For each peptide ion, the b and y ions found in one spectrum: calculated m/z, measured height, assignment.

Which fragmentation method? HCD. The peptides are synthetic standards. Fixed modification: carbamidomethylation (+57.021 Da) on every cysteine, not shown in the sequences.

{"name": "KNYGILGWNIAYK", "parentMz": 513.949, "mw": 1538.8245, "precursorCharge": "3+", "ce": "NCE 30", "peak_list": [[136.0744,80,"immonium Y"],[147.1128,160,"y1"],[232.1186,10,"b4 2+"],[243.1452,58,"b2"],[310.1761,161,"y2"],[381.2133,256,"y3"],[397.7134,46,"y6 2+"],[406.2085,33,"b3"],[426.2242,18,"y7 2+"],[463.2299,181,"b4"],[466.7531,13,"b8 2+"],[482.7662,31,"y8 2+"],[494.2973,147,"y4"],[523.7745,13,"b9 2+"],[576.3140,999,"b5"],[580.3166,15,"b10 2+"],[608.3402,403,"y5"],[615.8351,17,"b11 2+"],[689.3981,103,"b6"],[746.4196,148,"b7"],[794.4196,200,"y6"],[851.4410,666,"y7"],[932.4988,21,"b8"],[964.5251,81,"y8"],[1046.5417,41,"b9"]]}

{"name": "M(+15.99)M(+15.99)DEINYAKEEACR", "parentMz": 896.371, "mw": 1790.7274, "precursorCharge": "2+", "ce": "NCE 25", "peak_list": [[175.1190,125,"y1"],[295.0781,216,"b2"],[335.1496,82,"y2"],[406.1867,282,"y3"],[410.1050,180,"b3"],[535.2293,316,"y4"],[539.1476,389,"b4"],[570.7587,26,"y9 2+"],[627.3008,76,"y10 2+"],[652.2317,235,"b5"],[664.2719,459,"y5"],[691.8221,298,"y11 2+"],[749.3356,259,"y12 2+"],[766.2746,103,"b6"],[792.3669,436,"y6"],[822.8533,90,"y13 2+"],[863.4040,717,"y7"],[929.3380,172,"b7"],[1000.3751,83,"b8"],[1026.4673,408,"y8"],[1140.5103,999,"y9"],[1253.5942,378,"y10"],[1257.5126,40,"b10"],[1382.6368,256,"y11"],[1386.5552,106,"b11"],[1497.6638,277,"y12"],[1617.6229,28,"b13"]]}

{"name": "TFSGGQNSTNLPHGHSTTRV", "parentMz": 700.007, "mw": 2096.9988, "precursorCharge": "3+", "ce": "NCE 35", "peak_list": [[249.1234,234,"b2"],[336.1554,35,"b3"],[375.2350,33,"y3"],[447.7307,135,"y8 2+"],[476.2827,45,"y4"],[496.2570,208,"y9 2+"],[563.3148,210,"y5"],[660.3444,47,"y12 2+"],[700.3737,428,"y6"],[703.8604,104,"y13 2+"],[757.3951,315,"y7"],[760.8818,81,"y14 2+"],[779.3318,43,"b8"],[881.9326,63,"y17 2+"],[894.4540,173,"y8"],[925.4486,59,"y18 2+"],[991.5068,999,"y9"],[1104.5908,140,"y10"],[1218.6338,77,"y11"],[1319.6815,41,"y12"],[1406.7135,58,"y13"]]}

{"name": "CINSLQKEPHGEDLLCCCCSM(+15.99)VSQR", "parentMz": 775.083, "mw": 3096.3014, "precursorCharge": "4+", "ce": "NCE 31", "peak_list": [[175.1190,390,"y1"],[274.1220,139,"b2"],[388.1649,192,"b3"],[390.2096,913,"y3"],[475.1969,204,"b4"],[489.2780,472,"y4"],[604.2980,137,"b10 2+"],[636.3134,253,"y5"],[697.3301,108,"b12 2+"],[723.3454,666,"y6"],[754.8436,674,"b13 2+"],[811.3856,999,"b14 2+"],[867.9276,835,"b15 2+"],[883.3760,489,"y7"],[947.9429,191,"b16 2+"],[973.4772,196,"b8"],[1027.9583,126,"b17 2+"],[1043.4067,265,"y8"]]}

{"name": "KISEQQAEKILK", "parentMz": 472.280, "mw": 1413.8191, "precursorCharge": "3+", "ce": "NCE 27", "peak_list": [[147.1128,296,"y1"],[229.6341,4,"b4 2+"],[242.1863,93,"b2"],[251.1916,22,"y4 2+"],[260.1969,128,"y2"],[293.6634,68,"b5 2+"],[315.7129,11,"y5 2+"],[329.2183,22,"b3"],[351.2314,41,"y6 2+"],[357.6927,37,"b6 2+"],[373.2809,81,"y3"],[393.2112,16,"b7 2+"],[415.2607,31,"y7 2+"],[457.7325,6,"b8 2+"],[458.2609,118,"b4"],[479.2900,87,"y8 2+"],[501.3759,110,"y4"],[521.7800,22,"b9 2+"],[543.8113,61,"y9 2+"],[578.3220,195,"b10 2+"],[586.3195,161,"b5"],[587.3273,999,"y10 2+"],[630.4185,262,"y5"],[634.8641,119,"b11 2+"],[643.8694,639,"y11 2+"],[701.4556,390,"y6"],[714.3781,76,"b6"],[785.4152,37,"b7"],[829.5142,117,"y7"],[914.4578,143,"b8"],[957.5728,34,"y8"],[1042.5527,23,"b9"],[1086.6154,15,"y9"],[1155.6368,12,"b10"],[1173.6473,12,"y10"]]}

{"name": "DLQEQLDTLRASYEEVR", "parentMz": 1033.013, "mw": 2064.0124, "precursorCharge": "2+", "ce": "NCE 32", "peak_list": [[175.1190,362,"y1"],[229.1183,76,"b2"],[274.1874,753,"y2"],[357.1768,110,"b3"],[403.2299,181,"y3"],[486.2195,99,"b4"],[532.2725,26,"y4"],[612.3226,999,"y10 2+"],[614.2780,37,"b5"],[669.8361,37,"y11 2+"],[727.3621,31,"b6"],[782.3679,105,"y6"],[790.4073,222,"y13 2+"],[842.3890,35,"b7"],[853.4050,121,"y7"],[854.9286,28,"y14 2+"],[918.9579,26,"y15 2+"],[975.5000,874,"y16 2+"],[1212.6219,30,"b10"],[1223.6378,42,"y10"],[1791.8396,36,"b15"]]}

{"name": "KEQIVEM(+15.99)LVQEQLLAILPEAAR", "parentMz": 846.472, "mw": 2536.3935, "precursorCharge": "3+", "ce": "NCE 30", "peak_list": [[175.1190,46,"y1"],[246.1561,41,"y2"],[317.1932,56,"y3"],[543.2885,999,"y5"],[598.3559,161,"b5"],[607.8261,54,"b10 2+"],[656.3726,588,"y6"],[672.3474,165,"b11 2+"],[727.3985,79,"b6"],[736.3767,236,"b12 2+"],[769.4567,739,"y7"],[792.9187,288,"b13 2+"],[840.4938,924,"y8"],[849.4608,71,"b14 2+"],[874.4339,104,"b7"],[884.9793,67,"b15 2+"],[953.5778,824,"y9"],[987.5179,189,"b8"],[1066.6619,237,"y10"],[1086.5863,355,"b9"],[1194.7205,99,"y11"],[1214.6449,56,"b10"],[1323.7631,82,"y12"],[1343.6875,73,"b11"]]}

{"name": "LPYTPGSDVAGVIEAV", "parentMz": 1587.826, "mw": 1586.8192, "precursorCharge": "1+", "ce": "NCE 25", "peak_list": [[475.2551,55,"b4"],[629.3293,24,"b6"],[658.3770,30,"y7"],[716.3614,58,"b7"],[757.4454,31,"y8"],[831.3883,216,"b8"],[930.4567,283,"b9"],[1001.4938,362,"b10"],[1016.5259,17,"y11"],[1058.5153,123,"b11"],[1113.5786,999,"y12"],[1157.5837,780,"b12"],[1214.6263,210,"y13"],[1270.6677,519,"b13"],[1377.6897,42,"y14"],[1399.7103,269,"b14"],[1470.7474,257,"b15"],[1474.7424,59,"y15"]]}

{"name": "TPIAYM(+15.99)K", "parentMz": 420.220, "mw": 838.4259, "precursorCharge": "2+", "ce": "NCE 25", "peak_list": [[147.1128,27,"y1"],[199.1077,168,"b2"],[294.1482,40,"y2"],[312.1918,61,"b3"],[321.1700,51,"y5 2+"],[369.6964,999,"y6 2+"],[383.2289,27,"b4"],[457.2115,106,"y3"],[528.2487,352,"y4"],[546.2922,14,"b5"],[641.3327,342,"y5"],[693.3276,5,"b6"],[738.3855,118,"y6"]]}

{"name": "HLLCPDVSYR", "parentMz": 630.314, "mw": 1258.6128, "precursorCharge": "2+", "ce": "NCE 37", "peak_list": [[175.1190,173,"y1"],[251.1503,858,"b2"],[338.1823,32,"y2"],[364.2343,99,"b3"],[368.6848,15,"y6 2+"],[425.2143,77,"y3"],[448.7002,7,"y7 2+"],[524.2827,656,"y4"],[621.3177,20,"b5"],[639.3097,49,"y5"],[736.3624,404,"y6"],[896.3931,411,"y7"],[1009.4772,999,"y8"],[1122.5612,403,"y9"]]}

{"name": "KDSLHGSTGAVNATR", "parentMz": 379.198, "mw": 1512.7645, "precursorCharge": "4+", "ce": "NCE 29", "peak_list": [[175.1190,318,"y1"],[231.1270,17,"y4 2+"],[244.1292,34,"b2"],[276.1666,271,"y2"],[319.6665,27,"b6 2+"],[347.2037,460,"y3"],[363.1825,24,"b7 2+"],[413.7063,80,"b8 2+"],[442.2170,365,"b9 2+"],[461.2467,999,"y4"],[477.7356,494,"b10 2+"],[581.3042,78,"b5"],[638.3256,33,"b6"],[883.4268,154,"b9"],[954.4639,138,"b10"]]}

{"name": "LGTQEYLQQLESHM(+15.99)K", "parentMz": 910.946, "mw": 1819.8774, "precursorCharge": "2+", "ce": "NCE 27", "peak_list": [[147.1128,697,"y1"],[294.1482,406,"y2"],[431.2071,344,"y3"],[518.2391,937,"y4"],[529.2617,418,"b5"],[647.2817,635,"y5"],[692.3250,430,"b6"],[760.3658,703,"y6"],[775.3694,253,"y12 2+"],[805.4091,427,"b7"],[825.8932,550,"y13 2+"],[854.4040,556,"y14 2+"],[888.4244,708,"y7"],[933.4677,350,"b8"],[1016.4830,876,"y8"],[1129.5670,863,"y9"],[1292.6304,999,"y10"],[1303.6528,326,"b11"],[1421.6730,425,"y11"]]}

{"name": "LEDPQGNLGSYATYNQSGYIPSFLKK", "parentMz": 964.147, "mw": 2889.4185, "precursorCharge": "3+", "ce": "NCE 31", "peak_list": [[147.1128,50,"y1"],[243.1339,231,"b2"],[275.2078,112,"y2"],[358.1609,257,"b3"],[360.2262,23,"y6 2+"],[388.2918,80,"y3"],[416.7682,12,"y7 2+"],[455.2137,21,"b4"],[526.8106,12,"y9 2+"],[535.3602,57,"y4"],[570.3266,19,"y10 2+"],[583.2722,47,"b5"],[622.3923,43,"y5"],[634.3559,16,"y11 2+"],[640.2937,36,"b6"],[691.3774,26,"y12 2+"],[719.4450,999,"y6"],[754.3366,63,"b7"],[772.9090,16,"y13 2+"],[823.4329,30,"y14 2+"],[832.5291,142,"y7"],[858.9514,26,"y15 2+"],[867.4207,66,"b8"],[924.4421,19,"b9"],[940.4831,22,"y16 2+"],[983.9991,14,"y17 2+"],[995.5924,51,"y8"],[1011.4742,24,"b10"],[1012.5098,56,"y18 2+"],[1052.6139,181,"y9"],[1069.0519,24,"y19 2+"],[1126.0734,12,"y20 2+"],[1139.6459,236,"y10"],[1154.5841,64,"y21 2+"],[1174.5375,23,"b11"],[1218.6133,18,"y22 2+"],[1245.5746,20,"b12"],[1267.1398,80,"y23 2+"],[1324.6532,14,"y24 2+"],[1346.6223,19,"b13"],[1381.7474,110,"y12"],[1509.6857,7,"b14"],[1544.8108,41,"y13"],[1645.8584,37,"y14"],[1716.8955,23,"y15"]]}